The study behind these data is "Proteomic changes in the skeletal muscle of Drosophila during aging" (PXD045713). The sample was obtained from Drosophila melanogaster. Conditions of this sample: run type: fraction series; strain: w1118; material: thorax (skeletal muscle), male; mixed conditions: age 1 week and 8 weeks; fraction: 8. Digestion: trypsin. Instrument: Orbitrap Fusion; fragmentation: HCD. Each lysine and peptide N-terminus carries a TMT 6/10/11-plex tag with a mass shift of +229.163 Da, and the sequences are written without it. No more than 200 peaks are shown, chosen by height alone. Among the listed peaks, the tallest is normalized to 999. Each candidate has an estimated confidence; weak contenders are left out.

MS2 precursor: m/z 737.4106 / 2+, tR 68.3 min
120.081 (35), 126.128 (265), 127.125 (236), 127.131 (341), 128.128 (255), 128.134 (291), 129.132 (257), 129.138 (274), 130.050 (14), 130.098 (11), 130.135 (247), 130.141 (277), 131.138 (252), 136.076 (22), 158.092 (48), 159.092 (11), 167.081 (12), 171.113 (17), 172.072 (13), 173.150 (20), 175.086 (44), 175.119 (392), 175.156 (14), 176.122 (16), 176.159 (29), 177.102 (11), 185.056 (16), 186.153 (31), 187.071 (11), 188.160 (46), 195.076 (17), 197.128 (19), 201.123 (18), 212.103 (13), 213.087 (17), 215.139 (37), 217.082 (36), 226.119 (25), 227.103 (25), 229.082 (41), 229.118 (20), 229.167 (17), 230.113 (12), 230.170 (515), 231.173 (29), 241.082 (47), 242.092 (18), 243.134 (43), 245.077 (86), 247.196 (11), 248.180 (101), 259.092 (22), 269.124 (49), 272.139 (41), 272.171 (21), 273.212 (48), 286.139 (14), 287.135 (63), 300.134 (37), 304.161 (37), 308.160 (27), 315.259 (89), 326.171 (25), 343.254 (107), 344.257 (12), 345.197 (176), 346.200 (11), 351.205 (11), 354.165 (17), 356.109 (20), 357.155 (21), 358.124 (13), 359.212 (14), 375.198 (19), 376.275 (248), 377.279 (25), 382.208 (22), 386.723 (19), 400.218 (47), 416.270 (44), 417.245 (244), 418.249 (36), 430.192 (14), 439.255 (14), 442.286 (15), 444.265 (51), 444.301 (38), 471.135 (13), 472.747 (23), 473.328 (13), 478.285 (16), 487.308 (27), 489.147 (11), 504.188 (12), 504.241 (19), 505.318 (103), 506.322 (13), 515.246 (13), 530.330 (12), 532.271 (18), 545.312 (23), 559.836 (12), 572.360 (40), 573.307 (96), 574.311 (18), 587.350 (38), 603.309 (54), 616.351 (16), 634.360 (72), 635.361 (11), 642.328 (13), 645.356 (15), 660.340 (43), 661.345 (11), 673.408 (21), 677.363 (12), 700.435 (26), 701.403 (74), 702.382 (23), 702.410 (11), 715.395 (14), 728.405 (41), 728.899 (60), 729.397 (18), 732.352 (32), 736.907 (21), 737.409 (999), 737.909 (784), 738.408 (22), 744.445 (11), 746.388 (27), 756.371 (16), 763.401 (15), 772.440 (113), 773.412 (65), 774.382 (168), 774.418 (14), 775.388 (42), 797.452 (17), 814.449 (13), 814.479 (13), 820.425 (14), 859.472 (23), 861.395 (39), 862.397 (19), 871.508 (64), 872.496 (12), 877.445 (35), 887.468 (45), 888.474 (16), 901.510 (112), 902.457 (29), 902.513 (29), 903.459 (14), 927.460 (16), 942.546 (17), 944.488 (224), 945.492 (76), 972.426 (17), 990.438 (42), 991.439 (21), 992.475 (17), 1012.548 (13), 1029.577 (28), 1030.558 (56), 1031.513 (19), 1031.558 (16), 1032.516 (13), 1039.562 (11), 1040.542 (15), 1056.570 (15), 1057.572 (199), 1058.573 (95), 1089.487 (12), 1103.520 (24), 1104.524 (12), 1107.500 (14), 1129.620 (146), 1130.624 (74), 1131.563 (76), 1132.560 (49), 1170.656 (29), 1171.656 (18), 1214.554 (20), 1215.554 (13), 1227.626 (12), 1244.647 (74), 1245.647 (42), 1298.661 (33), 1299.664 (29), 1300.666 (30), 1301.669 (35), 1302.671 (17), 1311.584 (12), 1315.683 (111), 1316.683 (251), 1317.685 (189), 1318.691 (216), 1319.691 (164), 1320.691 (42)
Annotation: reporter = 126.128 | reporter = 127.125 | reporter = 127.131 | reporter = 128.128 | reporter = 128.134 | reporter = 129.132 | reporter = 129.138 | reporter = 130.135 | reporter = 130.141 | reporter = 131.138 | y1-NH3 = 158.092 | y1 = 175.119 | y1 isotope = 176.122 | whole tag = 230.170 | whole tag isotope = 231.173 | y2-NH3 = 287.135 | y2 = 304.161 | b1 = 345.197 | b1 isotope = 346.200 | y3-NH3 = 400.218 | a2 = 416.270 | y3 = 417.245 | y3 isotope = 418.249 | internal VESN = 430.192 | b2 = 444.265 | y4 = 530.330 | a3 = 545.312 | b3 = 573.307 | b3 isotope = 574.311 | y5 = 587.350 | b4-H2O = 642.328 | b4 = 660.340 | b4 isotope = 661.345 | y6 = 700.435 | p-H2O²⁺ = 728.405 | p-NH3²⁺ = 728.899 | p-NH3²⁺ isotope = 729.397 | p²⁺ = 737.409 | p²⁺ isotope = 737.909 | p²⁺ 2nd isotope = 738.408 | a5 = 746.388 | b5-H2O = 756.371 | b5 = 774.382 | b5 isotope = 775.388 | y7-NH3 = 797.452 | y7 = 814.479 | a6 = 859.472 | b6 = 887.468 | b6 isotope = 888.474 | y8 = 901.510 | y8 isotope = 902.513 | b7-NH3 = 927.460 | b7 = 944.488 | b7 isotope = 945.492 | y9-H2O = 1012.548 | a8 = 1029.577 | y9 = 1030.558 | y9 isotope = 1031.558 | b8-H2O = 1039.562 | b8-NH3 = 1040.542 | b8 = 1057.572 | b8 isotope = 1058.573 | y10 = 1129.620 | y10 isotope = 1130.624 | b9 = 1170.656 | b9 isotope = 1171.656
Potential peptides:
#1 DVESNLGLLER, firm
Calculated mass: 1472.8038 Da | Share of listed intensity explained: 63% | Cleavages seen: 10 of 10 | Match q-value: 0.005 | Protein match: Glutathione S transferase T1 (GstT1, Q7K0B6) | Residues: 142-152 | Protein's organism: Drosophila melanogaster | Order not shown by the fragments: none